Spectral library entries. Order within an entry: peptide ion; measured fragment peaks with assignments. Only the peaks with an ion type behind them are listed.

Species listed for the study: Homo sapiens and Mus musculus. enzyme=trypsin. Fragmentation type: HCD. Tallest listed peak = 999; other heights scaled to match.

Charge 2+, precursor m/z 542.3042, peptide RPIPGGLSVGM
(104.05 288) immonium M
(129.10 355) VG-CO internal
(150.06 993) y1
(157.10 147) VG internal
(159.11 173) SV-CO internal
(173.13 316) LS-CO internal
(187.11 153) SV internal
(201.12 207) LS internal
(207.08 999) y2
(254.16 158) b2
(306.15 124) y3
(367.25 419) b3
(380.73 176) b8-H2O(2+)
(578.34 213) b6
(691.43 257) b7
(760.45 659) b8-H2O
(778.46 791) b8
(849.53 668) a9
(877.52 384) b9
(934.55 286) b10
Assignment confidence: 0.99